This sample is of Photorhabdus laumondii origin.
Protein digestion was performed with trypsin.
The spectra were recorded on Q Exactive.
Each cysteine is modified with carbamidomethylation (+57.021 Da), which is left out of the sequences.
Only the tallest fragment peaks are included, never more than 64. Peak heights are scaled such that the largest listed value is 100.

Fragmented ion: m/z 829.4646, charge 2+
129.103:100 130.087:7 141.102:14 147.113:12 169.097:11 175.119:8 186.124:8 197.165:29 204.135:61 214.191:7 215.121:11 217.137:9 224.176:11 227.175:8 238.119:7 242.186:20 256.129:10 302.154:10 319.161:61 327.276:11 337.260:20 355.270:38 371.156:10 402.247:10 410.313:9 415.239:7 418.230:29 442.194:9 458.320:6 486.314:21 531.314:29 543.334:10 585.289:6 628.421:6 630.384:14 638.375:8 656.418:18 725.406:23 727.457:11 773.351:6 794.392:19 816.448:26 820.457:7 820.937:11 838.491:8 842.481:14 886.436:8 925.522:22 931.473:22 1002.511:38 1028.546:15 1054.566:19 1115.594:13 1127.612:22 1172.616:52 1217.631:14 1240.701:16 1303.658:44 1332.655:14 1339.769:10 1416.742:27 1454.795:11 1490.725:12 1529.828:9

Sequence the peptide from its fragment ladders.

Precursor: m/z 829.4646; charge: 2+; neutral mass: 1656.915 Da.

y-ion ladder, read starting at the C-terminus, from H2O plus a proton (19.018):
y1 147.113: +128.095 = K
y2 204.135: +57.022 = G
y3 319.161: +115.026 = D
y4 418.230: +99.069 = V
y5 531.314: +113.084 = L/I
y6 630.384: +99.070 = V
y? 816.448: +186.064 = a mass that would fit W, or A + D, or E + G
y? 931.473: +115.025 = D
y? 1002.511: +71.038 = A
y? 1115.594: +113.083 = L/I
y? 1172.616: +57.022 = G
y? 1303.658: +131.042 = M
y? 1416.742: +113.084 = L/I
y? 1529.828: +113.086 = L/I
Subtracting the last y ion from MH+: 128.09 = K

In the b series, reading runs from the N-terminus and begins at a proton (1.007):
b2 242.186: +241.179 = a mass that would fit K + L/I
b3 355.270: +113.084 = L/I
b4 486.314: +131.044 = M
b5 543.334: +57.020 = G
b6 656.418: +113.084 = L/I
b7 727.457: +71.039 = A
b8 842.481: +115.024 = D
b? 1028.546: +186.065 = a mass that would fit W, or A + D, or E + G
b? 1127.612: +99.066 = V
b? 1240.701: +113.089 = L/I
b? 1339.769: +99.068 = V
b? 1454.795: +115.026 = D
Gap from the last b ion to MH+ - H2O: 185.12 = a mass that would fit G + K

The steps fix KLLMGLAD[gap 186.065]VLVDGK, where a mass stands for residues that they leave open. L = Leu or Ile.

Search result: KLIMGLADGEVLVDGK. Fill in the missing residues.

186.065 = GE (calculated 186.064)
Its calculated mass is 1656.912 Da, and the precursor gives 1656.915.

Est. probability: 99%
What each peak is:
| m/z | ion |
|---|---|
| 129.10 | y1-H2O |
| 130.09 | y1-NH3 |
| 147.11 | y1 |
| 186.12 | y2-H2O |
| 204.14 | y2 |
| 214.19 | a2 |
| 224.18 | b2-H2O |
| 227.18 | internal LI |
| 242.19 | b2 |
| 302.15 | internal IMG |
| 319.16 | y3 |
| 327.28 | a3 |
| 337.26 | b3-H2O |
| 355.27 | b3 |
| 415.24 | internal LIMG |
| 418.23 | y4 |
| 458.32 | a4 |
| 486.31 | b4 |
| 531.31 | y5 |
| 543.33 | b5 |
| 628.42 | a6 |
| 630.38 | y6 |
| 656.42 | b6 |
| 727.46 | b7 |
| 816.45 | y8 |
| 820.46 | precursor-H2O++ |
| 842.48 | b8 |
| 931.47 | y9 |
| 1002.51 | y10 |
| 1028.55 | b10 |
| 1115.59 | y11 |
| 1127.61 | b11 |
| 1172.62 | y12 |
| 1240.70 | b12 |
| 1303.66 | y13 |
| 1339.77 | b13 |
| 1416.74 | y14 |
| 1454.80 | b14 |
| 1529.83 | y15 |